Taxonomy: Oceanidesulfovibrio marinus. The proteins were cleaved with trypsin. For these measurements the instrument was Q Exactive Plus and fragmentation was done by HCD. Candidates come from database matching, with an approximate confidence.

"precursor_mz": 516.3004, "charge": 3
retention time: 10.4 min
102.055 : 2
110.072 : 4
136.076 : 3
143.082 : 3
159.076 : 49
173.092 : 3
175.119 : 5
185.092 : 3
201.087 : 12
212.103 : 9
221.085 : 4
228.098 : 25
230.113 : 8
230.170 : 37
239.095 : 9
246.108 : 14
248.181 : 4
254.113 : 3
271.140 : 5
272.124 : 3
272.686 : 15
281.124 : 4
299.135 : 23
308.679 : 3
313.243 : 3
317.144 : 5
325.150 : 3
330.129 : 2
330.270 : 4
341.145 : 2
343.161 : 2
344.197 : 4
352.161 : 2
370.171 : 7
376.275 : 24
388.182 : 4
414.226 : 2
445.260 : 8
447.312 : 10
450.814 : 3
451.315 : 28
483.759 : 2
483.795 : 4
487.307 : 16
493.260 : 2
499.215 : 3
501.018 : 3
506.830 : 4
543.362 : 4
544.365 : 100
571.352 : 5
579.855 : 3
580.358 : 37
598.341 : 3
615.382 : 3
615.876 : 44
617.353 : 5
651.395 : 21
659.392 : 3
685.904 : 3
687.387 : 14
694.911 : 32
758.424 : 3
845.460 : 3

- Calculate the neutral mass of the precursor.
  A neutral mass of 1545.879 Da follows from (m/z − 1.00728) × 3.

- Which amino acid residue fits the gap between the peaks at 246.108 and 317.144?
  The two peaks differ by 71.036; this matches alanine (A), residue mass 71.037.

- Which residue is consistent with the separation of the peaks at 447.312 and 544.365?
  The peaks are 97.053 apart, matching proline (P) with residue mass 97.053.

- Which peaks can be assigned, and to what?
  y1 at 376.275; y2 at 447.312; y3 at 544.365; y3²⁺ at 272.686; y4²⁺ at 451.315; y6²⁺ at 580.358; y7²⁺ at 615.876; y8²⁺ at 651.395; y9²⁺ at 694.911; b2 at 159.076; b3 at 246.108; b4 at 317.144; b5 at 388.182; y5-H2O²⁺ at 506.830; y6-H2O²⁺ at 571.352; y9-H2O²⁺ at 685.904; b3-H2O at 228.098; b4-H2O at 299.135; b5-H2O at 370.171; b6-H2O at 499.215; b8-H2O²⁺ at 493.260; internal AA at 143.082; internal AE-CO at 173.092; internal AE at 201.087; internal ASA-H2O at 212.103; internal ASA at 230.113; internal AAE-H2O at 254.113; internal AAE at 272.124; internal AEE at 330.129; internal EK[TMT6plex] at 487.307; internal AEEK[TMT6plex] at 687.387; Imm-E at 102.055; intact tag at 230.170

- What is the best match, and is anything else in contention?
  SASAAEEK[TMT6plex]PAK[TMT6plex], probability 99%